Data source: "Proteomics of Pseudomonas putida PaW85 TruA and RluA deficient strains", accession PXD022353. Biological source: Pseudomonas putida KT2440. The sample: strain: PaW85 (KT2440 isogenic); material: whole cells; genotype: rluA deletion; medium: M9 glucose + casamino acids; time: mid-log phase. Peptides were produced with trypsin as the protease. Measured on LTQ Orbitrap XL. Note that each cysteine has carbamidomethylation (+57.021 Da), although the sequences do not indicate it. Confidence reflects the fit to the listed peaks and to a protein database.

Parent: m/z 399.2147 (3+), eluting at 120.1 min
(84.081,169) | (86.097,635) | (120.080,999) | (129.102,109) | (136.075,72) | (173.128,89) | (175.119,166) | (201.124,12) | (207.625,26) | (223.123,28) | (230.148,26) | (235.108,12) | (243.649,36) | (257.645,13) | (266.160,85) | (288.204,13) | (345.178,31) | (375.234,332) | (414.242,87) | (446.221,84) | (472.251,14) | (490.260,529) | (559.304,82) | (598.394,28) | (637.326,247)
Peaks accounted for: {"175.119": "y1", "288.204": "y2", "375.234": "y3", "490.260": "y4", "637.326": "y5", "230.148": "b2", "345.178": "b3", "446.221": "b4", "559.304": "b5", "472.251": "y4-18", "173.128": "int(SL-28)", "201.124": "int(SL)", "84.081": "K-17 immonium", "86.097": "L/I immonium", "120.080": "F immonium"}
Best match: TKDTLFDSLR
Estimated confidence: 0.99
Modified residues: none
Monoisotopic mass: 1194.6245 Da
Precursor mass error: -1.8 ppm
Bond coverage: 8 of 9
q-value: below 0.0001
Species: Pseudomonas putida
Neutral mass: 1194.622 Da
Residues the ladder does not order: T1-K2